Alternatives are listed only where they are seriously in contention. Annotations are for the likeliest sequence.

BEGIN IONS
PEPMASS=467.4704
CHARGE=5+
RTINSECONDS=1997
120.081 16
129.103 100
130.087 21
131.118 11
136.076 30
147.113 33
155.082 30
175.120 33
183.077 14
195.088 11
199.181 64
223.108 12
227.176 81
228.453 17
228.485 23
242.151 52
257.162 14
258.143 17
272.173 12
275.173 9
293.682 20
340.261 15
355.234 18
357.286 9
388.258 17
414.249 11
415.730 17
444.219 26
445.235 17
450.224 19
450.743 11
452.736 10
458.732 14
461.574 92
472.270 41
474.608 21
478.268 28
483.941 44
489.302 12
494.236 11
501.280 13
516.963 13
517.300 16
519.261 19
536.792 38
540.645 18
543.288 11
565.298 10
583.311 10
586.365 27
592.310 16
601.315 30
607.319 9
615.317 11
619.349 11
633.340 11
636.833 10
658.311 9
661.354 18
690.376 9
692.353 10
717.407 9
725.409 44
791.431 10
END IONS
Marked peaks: 147.113 [y1 +K]; 275.173 [y2 +Q]; 388.258 [y3 +L]; 489.302 [y4 +T]; 586.365 [y5 +P]; 293.682 [y5^2]; 725.409 [b13^2]; 483.941 [b13^3]; 516.963 [b14^3 +V]; 540.645 [b15^3 +A]; 129.103 [y1-H2O]; 130.087 [y1-NH3]; 257.162 [y2-H2O]; 258.143 [y2-NH3]; 472.270 [y4-NH3]; 340.261 [int(ILL)]; 517.300 [b14^3 isotope]
Peptide: KGPILLHDNARPHVAQPTLQK - 0.90
Modifications: none | Error: +1.2 ppm | Intensity explained: 32% | Bond coverage: 8 of 20 | Source protein: Histone-lysine N-methyltransferase SETMAR (SETMAR, Q53H47) | Taxon: Homo sapiens | Neutral mass: 2332.316 Da | Order taken from the database: K1-H13

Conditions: Species: Homo sapiens. Sample details: strain: HEK-293T; material: nuclear extract; extract: mNeonGreen-Trap immunoprecipitation. Digested with trypsin. Acquisition details: instrument Orbitrap Exploris 480, fragmentation HCD.